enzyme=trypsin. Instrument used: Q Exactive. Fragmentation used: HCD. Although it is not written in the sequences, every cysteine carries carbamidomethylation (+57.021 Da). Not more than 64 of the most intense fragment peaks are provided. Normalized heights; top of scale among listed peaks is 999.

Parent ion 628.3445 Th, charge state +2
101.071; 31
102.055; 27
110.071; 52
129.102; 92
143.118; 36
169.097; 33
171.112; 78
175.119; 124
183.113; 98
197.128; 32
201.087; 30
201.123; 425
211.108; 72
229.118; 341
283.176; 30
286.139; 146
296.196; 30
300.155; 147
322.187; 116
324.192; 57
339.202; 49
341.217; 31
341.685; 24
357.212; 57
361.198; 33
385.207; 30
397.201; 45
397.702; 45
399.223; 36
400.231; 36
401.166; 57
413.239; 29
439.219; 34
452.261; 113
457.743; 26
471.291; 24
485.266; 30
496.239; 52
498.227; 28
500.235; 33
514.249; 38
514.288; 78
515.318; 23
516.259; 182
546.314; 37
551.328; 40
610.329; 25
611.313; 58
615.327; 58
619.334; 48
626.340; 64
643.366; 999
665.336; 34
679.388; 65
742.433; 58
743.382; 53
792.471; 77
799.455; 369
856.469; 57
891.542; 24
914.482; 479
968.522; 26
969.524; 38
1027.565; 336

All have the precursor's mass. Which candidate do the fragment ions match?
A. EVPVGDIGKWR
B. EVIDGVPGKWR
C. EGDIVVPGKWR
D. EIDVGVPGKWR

EVIDGVPGKWR, choice B.

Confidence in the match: 99%
Peaks accounted for: 175.119 (y1); 361.198 (y2); 546.314 (y4); 643.366 (y5); 322.187 (y5 2+); 742.433 (y6); 799.455 (y7); 400.231 (y7 2+); 914.482 (y8); 457.743 (y8 2+); 1027.565 (y9); 514.288 (y9 2+); 229.118 (b2); 514.249 (b5); 626.340 (y5-NH3); 211.108 (b2-H2O); 324.192 (b3-H2O); 439.219 (b4-H2O); 496.239 (b5-H2O); 102.055 (a1); 201.123 (a2); 619.334 (p-H2O 2+); 197.128 (internal-VP); 283.176 (internal-PGK); 286.139 (internal-IDG); 385.207 (internal-VIDG)
Likely co-fragmented peptide: VAEVLQVPPM[Oxidation]R (2+, m/z 627.85): 171.112 (b2); 300.155 (b3); 399.223 (b4); 516.259 (y4); 615.327 (y5); 743.382 (y6); 856.469 (y7)